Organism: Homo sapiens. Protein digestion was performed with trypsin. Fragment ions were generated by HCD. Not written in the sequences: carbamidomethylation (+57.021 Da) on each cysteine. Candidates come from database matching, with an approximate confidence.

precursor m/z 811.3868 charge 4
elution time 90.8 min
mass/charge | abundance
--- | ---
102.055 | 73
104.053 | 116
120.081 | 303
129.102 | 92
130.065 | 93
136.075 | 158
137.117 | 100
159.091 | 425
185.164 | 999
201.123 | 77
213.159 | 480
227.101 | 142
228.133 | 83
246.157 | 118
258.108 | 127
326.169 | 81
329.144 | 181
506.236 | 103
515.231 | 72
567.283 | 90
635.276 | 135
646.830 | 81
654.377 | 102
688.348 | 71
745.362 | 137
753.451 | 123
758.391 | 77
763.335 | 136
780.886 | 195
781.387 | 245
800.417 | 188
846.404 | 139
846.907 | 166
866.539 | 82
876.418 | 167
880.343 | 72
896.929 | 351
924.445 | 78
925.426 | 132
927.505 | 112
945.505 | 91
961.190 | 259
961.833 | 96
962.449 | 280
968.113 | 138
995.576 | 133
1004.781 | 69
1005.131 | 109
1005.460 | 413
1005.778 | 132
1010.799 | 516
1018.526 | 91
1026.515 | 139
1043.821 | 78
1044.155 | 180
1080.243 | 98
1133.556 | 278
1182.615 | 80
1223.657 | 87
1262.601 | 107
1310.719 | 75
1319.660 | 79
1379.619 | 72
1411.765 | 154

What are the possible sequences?
LVEQYREQSWMTMANLEKELQEMEAR 0.99

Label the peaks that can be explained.
immonium E 102.06
immonium M 104.05
immonium Y 136.08
immonium W 159.09
a2+ 185.16
b2+ 213.16
int NL 228.13
y2+ 246.16
int EQ 258.11
y4+ 506.24
b9++ 567.28
y5+ 635.28
y11++ 688.35
y12++ 745.36
y6+ 763.34
y13++ 780.89
y13++ isotope 781.39
y14++ 846.40
y14++ isotope 846.91
y7+ 876.42
y15++ 896.93
b15-H2O++ 925.43
y16++ 962.45
y8+ 1005.46
y24+++ 1010.80
y25+++ 1043.82
y25+++ isotope 1044.16
b9+ 1133.56
y10+ 1262.60
b10+ 1319.66